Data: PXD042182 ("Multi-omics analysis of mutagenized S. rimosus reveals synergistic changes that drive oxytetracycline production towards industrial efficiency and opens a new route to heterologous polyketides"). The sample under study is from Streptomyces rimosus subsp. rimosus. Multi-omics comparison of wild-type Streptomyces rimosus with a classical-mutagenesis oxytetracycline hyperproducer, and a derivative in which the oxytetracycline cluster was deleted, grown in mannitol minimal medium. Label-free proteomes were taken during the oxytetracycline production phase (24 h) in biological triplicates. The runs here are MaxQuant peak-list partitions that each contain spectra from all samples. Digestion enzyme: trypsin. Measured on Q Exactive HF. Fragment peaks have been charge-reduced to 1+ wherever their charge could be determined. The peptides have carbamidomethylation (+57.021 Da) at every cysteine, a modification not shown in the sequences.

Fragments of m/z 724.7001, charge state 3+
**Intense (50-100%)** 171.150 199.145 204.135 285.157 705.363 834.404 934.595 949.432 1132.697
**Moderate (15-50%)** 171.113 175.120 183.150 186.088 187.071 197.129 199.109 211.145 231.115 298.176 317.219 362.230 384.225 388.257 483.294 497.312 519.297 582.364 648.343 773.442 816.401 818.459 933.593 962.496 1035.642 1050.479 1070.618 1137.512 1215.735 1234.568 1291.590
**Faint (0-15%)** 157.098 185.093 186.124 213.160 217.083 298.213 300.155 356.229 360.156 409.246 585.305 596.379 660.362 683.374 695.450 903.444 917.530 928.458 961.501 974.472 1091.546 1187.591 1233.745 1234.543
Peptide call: VVVGQVLADGPSTDEGEMALGK (confident, 99%)
Mods: none
Intensity explained: 60%
Bond coverage: 17 of 21
Order taken from the database: G4-Q5, A8-D9, G21-K22
Peak assignments: internal-VG (157.098) | internal-LG (171.113) | a2 (171.150) | internal-PS (185.093) | internal-GQ (186.088) | y2-H2O (186.124) | internal-AD (187.071) | b2 (199.145) | y2 (204.135) | internal-VL (213.160) | internal-TD (217.083) | internal-VGQ (285.157) | b3 (298.213) | internal-LAD (300.155) | y3 (317.219) | internal-VVGQ (384.225) | y4 (388.257) | b5 (483.294) | y5 (519.297) | b6 (582.364) | y6 (648.343) | b7 (695.450) | y7 (705.363) | y8-H2O (816.401) | y8 (834.404) | y9 (949.432) | y10 (1050.479) | y11 (1137.512) | y12 (1234.568) | y13 (1291.590)